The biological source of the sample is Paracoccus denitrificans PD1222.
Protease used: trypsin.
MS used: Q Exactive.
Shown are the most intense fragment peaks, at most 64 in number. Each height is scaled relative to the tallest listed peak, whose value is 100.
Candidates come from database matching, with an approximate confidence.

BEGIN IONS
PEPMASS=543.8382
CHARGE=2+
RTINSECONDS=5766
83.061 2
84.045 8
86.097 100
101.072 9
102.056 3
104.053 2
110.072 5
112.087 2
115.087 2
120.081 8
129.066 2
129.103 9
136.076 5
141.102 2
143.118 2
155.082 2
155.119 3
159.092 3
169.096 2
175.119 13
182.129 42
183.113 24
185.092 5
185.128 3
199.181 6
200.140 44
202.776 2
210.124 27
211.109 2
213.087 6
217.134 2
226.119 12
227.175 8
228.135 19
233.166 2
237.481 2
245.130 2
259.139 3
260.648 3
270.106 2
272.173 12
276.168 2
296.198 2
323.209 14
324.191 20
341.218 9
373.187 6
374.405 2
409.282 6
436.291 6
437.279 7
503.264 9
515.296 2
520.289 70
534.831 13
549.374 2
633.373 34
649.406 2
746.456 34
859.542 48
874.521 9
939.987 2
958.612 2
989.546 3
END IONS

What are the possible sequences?
QVLLLPFTR 0.99

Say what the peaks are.
84.045 is Imm-Q-NH3; 86.097 is Imm-L/I; 101.072 is a1; 112.087 is Imm-R-NH3; 120.081 is Imm-F; 175.119 is y1; 199.181 is int LL-CO; 200.140 is a2; 210.124 is b2-H2O; 211.109 is b2-NH3; 217.134 is int PF-CO; 227.175 is int LL; 228.135 is b2; 245.130 is int PF; 259.139 is y2-NH3; 260.648 is y4++; 276.168 is y2; 323.209 is b3-H2O; 324.191 is b3-NH3; 341.218 is b3; 436.291 is b4-H2O; 437.279 is b4-NH3; 503.264 is y4-NH3; 520.289 is y4; 534.831 is precursor-H2O++; 549.374 is b5-H2O; 633.373 is y5; 746.456 is y6; 859.542 is y7; 958.612 is y8

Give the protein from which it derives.
Ribosome maturation factor RimM (rimM, A1B8V4), residues 137 to 145.

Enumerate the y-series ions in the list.
y1, y2, y4, y5, y6, y7 and y8.